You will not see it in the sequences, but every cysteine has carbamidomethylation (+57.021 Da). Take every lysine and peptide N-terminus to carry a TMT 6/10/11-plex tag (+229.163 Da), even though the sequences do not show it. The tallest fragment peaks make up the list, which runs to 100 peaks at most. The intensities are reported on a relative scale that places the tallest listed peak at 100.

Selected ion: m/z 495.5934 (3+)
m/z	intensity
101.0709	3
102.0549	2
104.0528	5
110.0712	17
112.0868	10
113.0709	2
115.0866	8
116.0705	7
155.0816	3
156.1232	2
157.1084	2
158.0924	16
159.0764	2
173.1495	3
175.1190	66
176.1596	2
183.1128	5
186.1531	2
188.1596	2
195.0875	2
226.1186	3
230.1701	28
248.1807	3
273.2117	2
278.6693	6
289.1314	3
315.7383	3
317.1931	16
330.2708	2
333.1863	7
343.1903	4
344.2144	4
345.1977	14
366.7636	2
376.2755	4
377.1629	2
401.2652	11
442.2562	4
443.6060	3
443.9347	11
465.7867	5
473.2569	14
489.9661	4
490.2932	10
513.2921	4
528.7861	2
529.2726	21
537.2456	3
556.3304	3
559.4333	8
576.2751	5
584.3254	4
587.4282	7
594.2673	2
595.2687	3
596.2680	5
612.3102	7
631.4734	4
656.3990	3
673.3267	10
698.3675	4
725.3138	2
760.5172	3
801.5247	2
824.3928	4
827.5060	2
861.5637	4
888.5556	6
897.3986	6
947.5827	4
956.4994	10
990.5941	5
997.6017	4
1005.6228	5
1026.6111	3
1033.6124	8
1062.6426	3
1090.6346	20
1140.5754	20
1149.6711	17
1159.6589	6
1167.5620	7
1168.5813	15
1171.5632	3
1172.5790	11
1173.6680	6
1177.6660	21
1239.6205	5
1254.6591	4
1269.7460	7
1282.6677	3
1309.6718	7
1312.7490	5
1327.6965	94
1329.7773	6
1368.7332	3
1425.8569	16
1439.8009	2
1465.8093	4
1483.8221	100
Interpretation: DPAATRDPDAAR
Estimated probability: 99%
Molecular formula: C58[13C]4H102N19[15N]O22 | Precursor mass error: +0.1 ppm | Share of listed intensity explained: 28% | Backbone bonds with an ion: 8 of 11 | Protein's organism: Homo sapiens | Neutral mass: 1483.758 Da
Fragment annotation:
175.1190 → y1
317.1931 → y3
529.2726 → y5
1140.5754 → y11
345.1977 → b1
442.2562 → b2
513.2921 → b3
584.3254 → b4
956.4994 → b7
1168.5813 → b9
1239.6205 → b10
157.1084 → y1-H2O
158.0924 → y1-NH3
576.2751 → b9-NH3 2+
556.3304 → a4
612.3102 → internal PAATRD
112.0868 → imm. R-NH3
230.1701 → intact tag

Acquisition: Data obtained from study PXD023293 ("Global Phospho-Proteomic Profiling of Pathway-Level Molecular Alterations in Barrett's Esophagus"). The origin of the sample is Homo sapiens. Recorded for this sample: material: esophageal biopsy; multiplexed: Barrett's esophagus, paired adjacent normal and non-Barrett's control biopsies. Proteins were subjected to digestion with trypsin. Spectra were acquired on Q Exactive HF-X. Fragment peaks have been charge-reduced to 1+ wherever their charge could be determined.